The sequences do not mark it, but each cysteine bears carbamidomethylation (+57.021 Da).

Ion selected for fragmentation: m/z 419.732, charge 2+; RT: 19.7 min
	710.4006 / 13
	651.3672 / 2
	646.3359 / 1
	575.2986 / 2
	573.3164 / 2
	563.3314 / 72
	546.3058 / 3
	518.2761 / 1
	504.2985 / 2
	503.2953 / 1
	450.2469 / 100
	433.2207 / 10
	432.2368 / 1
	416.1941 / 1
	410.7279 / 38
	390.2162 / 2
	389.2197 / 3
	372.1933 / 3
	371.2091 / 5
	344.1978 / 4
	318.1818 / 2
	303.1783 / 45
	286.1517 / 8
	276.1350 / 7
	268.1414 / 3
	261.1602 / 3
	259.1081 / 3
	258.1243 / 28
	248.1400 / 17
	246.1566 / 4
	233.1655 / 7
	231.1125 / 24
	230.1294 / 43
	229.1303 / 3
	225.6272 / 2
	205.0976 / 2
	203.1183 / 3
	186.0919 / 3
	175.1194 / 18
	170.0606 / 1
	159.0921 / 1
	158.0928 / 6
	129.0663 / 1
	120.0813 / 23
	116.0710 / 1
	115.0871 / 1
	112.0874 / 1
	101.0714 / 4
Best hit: QFIFGAR
Reliability: 99%
Calculated mass: 837.4497 Da; Share of listed intensity explained: 82%; Bond coverage: 6 of 6; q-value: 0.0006
Peak labels:
	710.4006 / 13 = y6
	651.3672 / 2 = unknown
	646.3359 / 1 = b6-H2O
	575.2986 / 2 = b5-H2O
	573.3164 / 2 = unknown
	563.3314 / 72 = y5
	546.3058 / 3 = y5-NH3
	518.2761 / 1 = b4-H2O
	504.2985 / 2 = unknown
	503.2953 / 1 = unknown
	450.2469 / 100 = y4
	433.2207 / 10 = y4-NH3
	432.2368 / 1 = y4-H2O
	416.1941 / 1 = unknown
	410.7279 / 38 = p-H2O++
	390.2162 / 2 = unknown
	389.2197 / 3 = b3
	372.1933 / 3 = b3-NH3
	371.2091 / 5 = b3-H2O
	344.1978 / 4 = unknown
	318.1818 / 2 = internal-IFG
	303.1783 / 45 = y3
	286.1517 / 8 = y3-NH3
	276.1350 / 7 = b2
	268.1414 / 3 = unknown
	261.1602 / 3 = internal-FI
	259.1081 / 3 = b2-NH3
	258.1243 / 28 = b2-H2O
	248.1400 / 17 = a2
	246.1566 / 4 = y2
	233.1655 / 7 = internal-FI-CO
	231.1125 / 24 = unknown
	230.1294 / 43 = unknown
	229.1303 / 3 = y2-NH3
	225.6272 / 2 = y4++
	205.0976 / 2 = internal-FG
	203.1183 / 3 = unknown
	186.0919 / 3 = unknown
	175.1194 / 18 = y1
	170.0606 / 1 = unknown
	159.0921 / 1 = unknown
	158.0928 / 6 = y1-NH3
	129.0663 / 1 = internal-GA
	120.0813 / 23 = immonium F
	116.0710 / 1 = unknown
	115.0871 / 1 = unknown
	112.0874 / 1 = immonium R-NH3
	101.0714 / 4 = a1

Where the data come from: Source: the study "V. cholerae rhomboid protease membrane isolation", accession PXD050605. Material from Vibrio cholerae O1 biovar El Tor str. N16961 was analysed. The sample: strain: N16961; material: membrane fraction; fraction: gel band 10. Enzyme used for proteolysis: trypsin. The mass spectrometer used for acquisition was Orbitrap Fusion Lumos.